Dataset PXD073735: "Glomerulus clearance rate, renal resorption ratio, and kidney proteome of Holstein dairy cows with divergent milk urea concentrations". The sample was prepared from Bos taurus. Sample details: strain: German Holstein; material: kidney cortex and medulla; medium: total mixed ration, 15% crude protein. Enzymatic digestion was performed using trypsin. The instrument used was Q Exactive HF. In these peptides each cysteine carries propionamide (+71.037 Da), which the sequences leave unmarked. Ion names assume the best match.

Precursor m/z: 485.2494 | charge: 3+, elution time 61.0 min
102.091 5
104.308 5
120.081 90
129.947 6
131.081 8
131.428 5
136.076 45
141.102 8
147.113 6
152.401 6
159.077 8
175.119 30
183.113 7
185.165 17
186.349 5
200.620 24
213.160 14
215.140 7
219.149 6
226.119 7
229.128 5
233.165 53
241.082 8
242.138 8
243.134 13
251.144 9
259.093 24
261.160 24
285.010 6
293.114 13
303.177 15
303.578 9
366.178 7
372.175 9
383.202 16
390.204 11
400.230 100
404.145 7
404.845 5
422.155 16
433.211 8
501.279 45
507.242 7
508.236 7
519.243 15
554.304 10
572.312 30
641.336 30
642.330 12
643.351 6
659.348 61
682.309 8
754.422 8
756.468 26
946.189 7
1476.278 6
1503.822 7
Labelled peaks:
175.119 → y1
303.177 → y2
400.230 → y3
200.620 → y3^2
501.279 → y4
251.144 → y4^2
572.312 → y5
659.348 → y6
261.160 → b2
390.204 → b3
519.243 → b4
682.309 → b5
383.202 → y3-17
242.138 → y4-18^2
554.304 → y5-18
641.336 → y6-18
754.422 → y7-18
233.165 → a2
131.081 → internal SA-28
159.077 → internal SA
215.140 → internal LE-28
226.119 → internal PQ
241.082 → internal EE-18
243.134 → internal LE
259.093 → internal EE
293.114 → internal EY
372.175 → internal LEE
404.145 → internal EEY-18
422.155 → internal EEY
120.081 → imm(F)
136.076 → imm(Y)
First choice: FLEEYLSATPQR, secure, 99%
Formula: C66H100N16O21 | Theoretical neutral mass: 1452.7249 Da | Error: +1.0 ppm | Backbone bonds with an ion: 10 of 11 | Order not shown by the fragments: F1-L2